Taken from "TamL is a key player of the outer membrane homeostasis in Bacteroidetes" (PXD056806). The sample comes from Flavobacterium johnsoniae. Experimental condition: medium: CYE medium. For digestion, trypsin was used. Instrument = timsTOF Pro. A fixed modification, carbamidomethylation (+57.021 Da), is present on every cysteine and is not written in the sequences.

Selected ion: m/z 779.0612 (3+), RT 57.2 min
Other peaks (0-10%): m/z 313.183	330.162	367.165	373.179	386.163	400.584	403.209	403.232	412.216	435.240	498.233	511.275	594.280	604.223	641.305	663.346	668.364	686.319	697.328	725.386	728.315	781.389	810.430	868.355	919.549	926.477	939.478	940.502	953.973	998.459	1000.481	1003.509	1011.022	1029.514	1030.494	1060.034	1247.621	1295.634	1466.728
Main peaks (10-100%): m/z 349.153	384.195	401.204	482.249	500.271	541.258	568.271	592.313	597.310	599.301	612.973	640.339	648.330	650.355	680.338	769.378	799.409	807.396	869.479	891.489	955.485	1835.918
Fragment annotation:
y8 869.479
y8^2+ 435.240
y9 940.502
y12 1295.634
y12^2+ 648.330
y18 1835.918
y19^2+ 953.973
b5 500.271
b7 668.364
b9 810.430
b10 939.478
b15 1466.728
b7-H2O 650.355
int TDLA 401.204
int PAAAET 541.258
Shortlist:
  VTDLAPAAAETPEEAPAAEEKPK (confidence 90%)
Modifications: none | Monoisotopic mass: 2334.1591 Da | Precursor mass error: +1.1 ppm | Bonds covered: 8 of 22 | Taxon: Flavobacterium johnsoniae | Precursor neutral mass: 2334.162 Da